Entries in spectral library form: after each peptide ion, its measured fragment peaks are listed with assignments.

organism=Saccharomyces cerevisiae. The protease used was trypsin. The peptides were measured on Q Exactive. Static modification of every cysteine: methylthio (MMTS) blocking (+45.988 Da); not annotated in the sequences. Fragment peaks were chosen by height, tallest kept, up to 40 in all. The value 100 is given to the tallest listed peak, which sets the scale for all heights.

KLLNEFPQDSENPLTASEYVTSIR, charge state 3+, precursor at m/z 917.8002
211.1432  8 <PL internal>;
226.1186  9 <PQ internal>;
227.1740  6 <LL internal>;
242.1493  8;
276.0975  6;
294.1801  8;
341.1444  18 <PQD internal>;
355.2328  17;
375.2332  7 <y3>;
406.1960  6;
423.1501  22;
475.2270  9;
476.2814  22 <y4>;
575.3511  15 <y5>;
598.3533  6 <b5>;
671.2648  18 <PQDSEN internal>;
689.3549  8;
728.3939  7 <b6-NH3>;
738.4201  32 <y6>;
739.4093  6;
745.4227  51 <b6>;
867.4513  24 <y7>;
954.4885  60 <y8>;
956.5049  7;
1025.5238  47 <y9>;
1085.5607  15 <b9>;
1108.5728  7 <y10-H2O>;
1126.5736  100 <y10>;
1141.4969  18;
1239.6405  6 <y11>;
1240.6370  9 <y11 M+1>;
1297.5961  19;
1298.6533  48;
1301.6390  17 <b11>;
1336.7086  47 <y12>;
1368.6279  16;
1398.6553  6 <b12-NH3>;
1415.6742  35 <b12>;
1417.6711  7;
1450.7607  6 <y13>
Posterior probability: 99%

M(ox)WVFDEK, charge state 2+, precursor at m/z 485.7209
70.0657  59;
72.0813  75 <V immonium>;
74.0605  26;
84.0447  15 <E-H2O immonium>;
84.0811  40 <K-NH3 immonium>;
86.0968  100;
87.0557  9;
97.4783  8;
101.0714  13;
102.0552  13 <E immonium>;
110.0713  47;
120.0807  30 <F immonium>;
129.1021  74 <y1-H2O>;
130.0861  20 <y1-NH3>;
131.0811  8;
136.0753  60;
147.1124  33 <y1>;
157.0968  9;
175.1188  16;
187.1064  6;
199.0861  14;
201.1234  7;
215.1383  10;
221.1279  7;
240.1339  11;
242.1275  7;
254.1490  6;
258.1432  32 <y2-H2O>;
260.1965  6;
276.1550  20 <y2>;
296.1396  4;
306.1262  21 <a2>;
334.1208  10 <b2>;
391.1808  9 <y3>;
433.1855  8 <b3>;
453.7190  8 <p-CH4SO++>;
473.2904  4;
538.2506  20 <y4>;
631.2848  11 <b5-CH4SO>;
637.3155  19 <y5>
Posterior probability: 99%

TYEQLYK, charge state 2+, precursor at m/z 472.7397
70.0654  5;
72.0811  7;
74.0603  22 <a1>;
84.0446  11 <E-H2O immonium>;
84.0810  9 <K-NH3 immonium>;
86.0966  16 <L/I immonium>;
97.4854  2;
101.0709  11 <Q immonium>;
102.0548  2 <E immonium>;
129.1017  8 <y1-H2O>;
130.0858  7 <y1-NH3>;
136.0751  30 <Y immonium>;
147.1122  13 <y1>;
174.0910  2;
175.1185  4;
185.1638  5;
192.1010  6;
193.0964  5;
219.1118  3;
220.9719  4;
237.1222  100 <a2>;
240.0973  5 <EQ-H2O internal>;
258.1070  13 <EQ internal>;
265.1174  10 <b2>;
284.9711  2;
292.1638  3 <y2-H2O>;
293.1120  2 <YE internal>;
297.1908  4;
310.1744  18 <y2>;
325.1844  8;
353.1806  10 <EQL-H2O internal>;
371.1908  9 <EQL internal>;
421.1716  5 <YEQ internal>;
423.2584  10 <y3>;
533.3035  2 <y4-H2O>;
534.2983  5;
551.3170  5 <y4>;
662.3489  10 <y5-H2O>;
680.3580  35 <y5>;
843.4253  8 <y6>
Posterior probability: 99%